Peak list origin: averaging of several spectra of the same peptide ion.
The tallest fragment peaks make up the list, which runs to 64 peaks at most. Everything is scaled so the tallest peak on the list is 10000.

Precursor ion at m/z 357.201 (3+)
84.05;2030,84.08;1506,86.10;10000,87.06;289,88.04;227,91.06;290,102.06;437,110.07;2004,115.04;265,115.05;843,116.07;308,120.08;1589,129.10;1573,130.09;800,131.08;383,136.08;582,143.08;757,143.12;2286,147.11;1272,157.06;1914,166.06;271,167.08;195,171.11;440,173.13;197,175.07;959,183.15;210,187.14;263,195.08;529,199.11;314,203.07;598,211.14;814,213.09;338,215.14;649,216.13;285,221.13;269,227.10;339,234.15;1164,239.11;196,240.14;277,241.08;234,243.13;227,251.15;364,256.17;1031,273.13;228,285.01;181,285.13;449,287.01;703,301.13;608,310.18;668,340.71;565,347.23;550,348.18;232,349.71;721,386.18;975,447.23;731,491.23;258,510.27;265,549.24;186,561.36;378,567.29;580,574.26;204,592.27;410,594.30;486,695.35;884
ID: EEIHTLLSK (very strong)
Modifications: none; Formula: C47H80N12O16; Theoretical neutral mass: 1068.5815 Da; Explained intensity: 49%; Cleavages seen: 5 of 8
Assigned peaks:
84.05;2030 immonium E-H2O,84.08;1506 immonium K-NH3,86.10;10000 immonium L/I,87.06;289 ?,88.04;227 ?,91.06;290 ?,102.06;437 a1+,110.07;2004 immonium H,115.04;265 ?,115.05;843 ?,116.07;308 ?,120.08;1589 ?,129.10;1573 y1-H2O+,130.09;800 y1-NH3+,131.08;383 ?,136.08;582 ?,143.08;757 ?,143.12;2286 ?,147.11;1272 y1+,157.06;1914 ?,166.06;271 ?,167.08;195 ?,171.11;440 ?,173.13;197 ?,175.07;959 ?,183.15;210 ?,187.14;263 ?,195.08;529 ?,199.11;314 ?,203.07;598 ?,211.14;814 ?,213.09;338 ?,215.14;649 ?,216.13;285 y2-H2O+,221.13;269 ?,227.10;339 ?,234.15;1164 y2+,239.11;196 ?,240.14;277 ?,241.08;234 b2-H2O+,243.13;227 ?,251.15;364 ?,256.17;1031 ?,273.13;228 ?,285.01;181 ?,285.13;449 ?,287.01;703 ?,301.13;608 ?,310.18;668 ?,340.71;565 y6-H2O++,347.23;550 y3+,348.18;232 ?,349.71;721 y6++,386.18;975 ?,447.23;731 ?,491.23;258 b4-H2O+,510.27;265 ?,549.24;186 ?,561.36;378 y5+,567.29;580 ?,574.26;204 ?,592.27;410 b5-H2O+,594.30;486 ?,695.35;884 ?

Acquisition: The sample was obtained from Escherichia coli. Fragmentation | HCD.